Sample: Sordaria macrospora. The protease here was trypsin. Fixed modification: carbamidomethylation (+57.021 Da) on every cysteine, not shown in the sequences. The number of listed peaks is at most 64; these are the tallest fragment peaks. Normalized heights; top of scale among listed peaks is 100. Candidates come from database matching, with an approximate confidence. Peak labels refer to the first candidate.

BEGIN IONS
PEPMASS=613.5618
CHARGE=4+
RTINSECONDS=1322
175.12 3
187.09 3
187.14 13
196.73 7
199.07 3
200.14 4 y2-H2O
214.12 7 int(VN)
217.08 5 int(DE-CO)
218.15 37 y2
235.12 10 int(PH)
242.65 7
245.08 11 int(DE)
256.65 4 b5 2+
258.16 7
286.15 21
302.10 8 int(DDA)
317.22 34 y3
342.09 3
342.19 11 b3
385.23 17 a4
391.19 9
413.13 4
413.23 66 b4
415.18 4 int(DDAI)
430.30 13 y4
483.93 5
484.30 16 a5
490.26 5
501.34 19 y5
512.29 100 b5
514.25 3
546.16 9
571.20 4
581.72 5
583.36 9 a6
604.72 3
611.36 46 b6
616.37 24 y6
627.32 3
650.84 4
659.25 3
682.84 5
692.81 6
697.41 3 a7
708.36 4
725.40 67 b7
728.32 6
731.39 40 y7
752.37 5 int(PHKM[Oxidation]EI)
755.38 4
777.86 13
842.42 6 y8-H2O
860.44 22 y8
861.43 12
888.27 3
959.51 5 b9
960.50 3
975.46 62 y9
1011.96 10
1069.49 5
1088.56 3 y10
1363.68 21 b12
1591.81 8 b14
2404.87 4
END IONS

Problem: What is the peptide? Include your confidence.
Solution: RGQAVVNPHKM[Oxidation]EIDEDDAIVAK (0.99)
Looks chimeric with: VWVAGEEGEQQHVSER (3+, m/z 613.96): 175.12 [y1] | 286.15 [b2] | 391.19 [y3] | 490.26 [y4] | 627.32 [y5] | 755.38 [y6]